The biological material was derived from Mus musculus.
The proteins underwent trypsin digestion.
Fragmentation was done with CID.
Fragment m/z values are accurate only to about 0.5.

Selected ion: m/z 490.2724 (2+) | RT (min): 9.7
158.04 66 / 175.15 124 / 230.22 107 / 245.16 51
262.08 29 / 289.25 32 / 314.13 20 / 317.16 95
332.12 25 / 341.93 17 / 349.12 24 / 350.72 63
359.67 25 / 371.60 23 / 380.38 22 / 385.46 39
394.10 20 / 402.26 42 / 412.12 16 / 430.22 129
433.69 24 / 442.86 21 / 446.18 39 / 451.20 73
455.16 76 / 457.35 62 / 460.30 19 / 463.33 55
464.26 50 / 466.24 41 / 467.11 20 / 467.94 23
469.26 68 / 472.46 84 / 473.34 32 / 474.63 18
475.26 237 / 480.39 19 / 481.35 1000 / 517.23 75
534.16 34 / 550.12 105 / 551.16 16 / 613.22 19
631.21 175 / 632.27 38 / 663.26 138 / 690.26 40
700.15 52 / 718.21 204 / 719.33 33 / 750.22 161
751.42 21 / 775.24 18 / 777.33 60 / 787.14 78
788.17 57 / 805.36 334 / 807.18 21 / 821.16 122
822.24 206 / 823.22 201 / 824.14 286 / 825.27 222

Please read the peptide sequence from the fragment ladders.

Precursor (2+) at m/z 490.2724: neutral mass 978.530 Da.

The y-ion series, read from the C-terminus, with a start of 19.018 (water plus a proton):
y1 175.15: +156.13 = R
y2 262.08: +86.93 = S
y3 349.12: +87.04 = S
y5 550.12: +201.00 = a gap (could be N + S, in either order)
y6 663.26: +113.14 = L/I
Gap between the last y ion and the whole peptide (MH+): 316.28 = S with the terminal +229.16

b ions in order from the N-terminus, measured from a proton (1.007):
b1 317.16: +316.15 = S with the terminal +229.16
b2 430.22: +113.06 = L/I
b3 517.23: +87.01 = S
b4 631.21: +113.98 = N
b5 718.21: +87.00 = S
b6 805.36: +87.15 = S
The whole peptide (MH+ - H2O) lies 156.17 above the last b ion, matching R

Spectrum assigned to [+229.1629]-SISNSSR (calc. 978.530 Da). Caveat: nothing in these steps tells L from I.

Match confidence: strong
Alternatives: [+229.1629]-SLSNSSR, very weak
Peaks accounted for for the leading candidate:
- y1, 175.15
- y2, 262.08
- y3, 349.12
- y5, 550.12
- y6, 663.26
- b1, 317.16
- b2, 430.22
- b3, 517.23
- b4, 631.21
- b5, 718.21
- b6, 805.36
- y1-17, 158.04
- y4-17, 446.18
- a2, 402.26
- a6, 777.33
- p-18^2+, 481.35
- y5 isotope, 551.16
- b4 isotope, 632.27
- b5 isotope, 719.33